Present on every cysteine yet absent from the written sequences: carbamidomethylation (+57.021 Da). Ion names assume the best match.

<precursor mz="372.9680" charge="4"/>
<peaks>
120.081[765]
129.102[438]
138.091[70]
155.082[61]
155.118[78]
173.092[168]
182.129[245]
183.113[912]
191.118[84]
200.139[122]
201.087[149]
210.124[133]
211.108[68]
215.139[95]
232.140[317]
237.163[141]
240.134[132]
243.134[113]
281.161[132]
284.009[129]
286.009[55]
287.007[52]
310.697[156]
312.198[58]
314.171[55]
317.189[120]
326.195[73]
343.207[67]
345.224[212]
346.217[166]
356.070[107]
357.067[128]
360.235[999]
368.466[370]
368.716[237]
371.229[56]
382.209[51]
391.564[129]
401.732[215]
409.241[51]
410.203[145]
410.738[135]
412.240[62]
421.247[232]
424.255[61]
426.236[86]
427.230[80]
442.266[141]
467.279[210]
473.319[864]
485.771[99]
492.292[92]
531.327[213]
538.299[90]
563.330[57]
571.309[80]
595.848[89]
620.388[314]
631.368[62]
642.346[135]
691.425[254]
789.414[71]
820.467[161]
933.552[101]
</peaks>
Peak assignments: 360.235 y3 +GRK; 473.319 y4 +L; 237.163 y4^2; 620.388 y5 +F; 310.697 y5^2; 691.425 y6 +A; 346.217 y6^2; 820.467 y7 +E; 410.738 y7^2; 933.552 y8 +L; 467.279 y8^2; 531.327 y9^2 +K; 595.848 y10^2 +E; 631.368 y11^2 +A; 421.247 y11^3; 129.102 y1-18; 343.207 y3-17; 401.732 y7-18^2; 210.124 b2-18; 211.108 b2-17; 281.161 b3-18; 410.203 b4-18; 538.299 b5-18; 326.195 b6-18^2; 426.236 b8-18^2; 200.139 a2; 368.466 parent-18^4; 368.716 parent-17^4; 173.092 AE-28 internal; 201.087 AE internal; 215.139 LE-28 internal; 243.134 LE internal; 314.171 LEA internal; 371.229 EKL internal; 442.266 AEKL internal; 120.081 imm F
Best candidate: QVAEKLEAFLGRK
Estimated confidence: 0.99
Mods: none
Chemical formula: C67H113N19O19
Theoretical neutral mass: 1487.8460 Da
Error: -2.1 ppm
Matched intensity: 68%
Source protein: Sentrin-specific protease 8 (SENP8, Q96LD8)
Protein's organism: Homo sapiens
Precursor neutral mass: 1487.843 Da

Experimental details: The sample was obtained from Homo sapiens. Protease: trypsin. Fragmentation: HCD.